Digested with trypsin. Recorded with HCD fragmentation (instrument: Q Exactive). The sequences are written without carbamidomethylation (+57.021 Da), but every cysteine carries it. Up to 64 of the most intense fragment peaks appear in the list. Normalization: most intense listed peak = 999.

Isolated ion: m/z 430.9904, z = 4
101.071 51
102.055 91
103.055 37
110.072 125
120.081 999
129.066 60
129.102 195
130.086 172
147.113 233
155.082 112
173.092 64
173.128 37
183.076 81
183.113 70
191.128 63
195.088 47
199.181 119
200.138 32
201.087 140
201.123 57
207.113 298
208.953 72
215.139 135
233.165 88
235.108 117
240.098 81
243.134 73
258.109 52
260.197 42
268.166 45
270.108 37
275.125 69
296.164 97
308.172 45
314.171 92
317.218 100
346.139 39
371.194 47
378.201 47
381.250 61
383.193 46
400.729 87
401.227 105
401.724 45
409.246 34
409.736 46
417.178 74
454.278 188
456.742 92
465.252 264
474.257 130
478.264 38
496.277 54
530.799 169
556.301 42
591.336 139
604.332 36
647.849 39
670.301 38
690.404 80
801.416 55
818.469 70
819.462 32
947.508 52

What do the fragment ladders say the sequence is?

Given a precursor m/z of 430.9904 and a charge of 4+, the neutral mass equals 1719.932 Da.

In the y series, reading runs from the C-terminus and begins at water plus a proton (19.018):
y1 147.113: +128.095 = K
y2 260.197: +113.084 = L/I
y3 317.218: +57.021 = G
y4 454.278: +137.060 = H
y5 591.336: +137.058 = H
y6 690.404: +99.068 = V
y7 818.469: +128.065 = Q
y8 947.508: +129.039 = E
Whole peptide (MH+) minus the last y ion: 773.43 = a stretch of undetermined residues

b series, read from the N-terminus, starting from a proton (1.007):
b2 201.087: +200.080 = a gap that fits A + E (order open)
b3 314.171: +113.084 = L/I

Given the precursor mass, the b ion at 314.171 and the y ion at 947.508 break bonds that are 460.27 apart: a stretch of undetermined residues

These steps get as far as <gap 200.080>L<gap 460.27>EQVHHGLK, leaving the gaps open. Any L could be I.

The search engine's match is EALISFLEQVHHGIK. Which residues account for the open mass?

EA weighs 200.080, for the gap of 200.080.
ISFL weighs 460.269, for the gap of 460.27.
Whole peptide: calculated 1719.931 Da, measured 1719.932.

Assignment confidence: near certain, 99%
Peak labels:
- y_1, 147.113
- y_2, 260.197
- y_3, 317.218
- y_4, 454.278
- y_5, 591.336
- y_6, 690.404
- y_7, 818.469
- y_7^2, 409.736
- y_8, 947.508
- y_8^2, 474.257
- y_9^2, 530.799
- y_10^2, 604.332
- y_11^2, 647.849
- b_2, 201.087
- b_3, 314.171
- y_1-H2O, 129.102
- y_1-NH3, 130.086
- y_8-H2O^2, 465.252
- b_2-H2O, 183.076
- b_3-H2O, 296.164
- b_4-H2O, 409.246
- b_5-H2O, 496.277
- a_1, 102.055
- a_2, 173.092
- internal-IS-CO, 173.128
- internal-IS-H2O, 183.113
- internal-HG, 195.088
- internal-IS, 201.123
- internal-SF-CO, 207.113
- internal-LE-CO, 215.139
- internal-SF, 235.108
- internal-EQ-H2O, 240.098
- internal-LE, 243.134
- internal-EQ, 258.109
- internal-HH, 275.125
- internal-HGI, 308.172
- internal-LEQ, 371.194
- imm Q, 101.071
- imm H, 110.072
- imm F, 120.081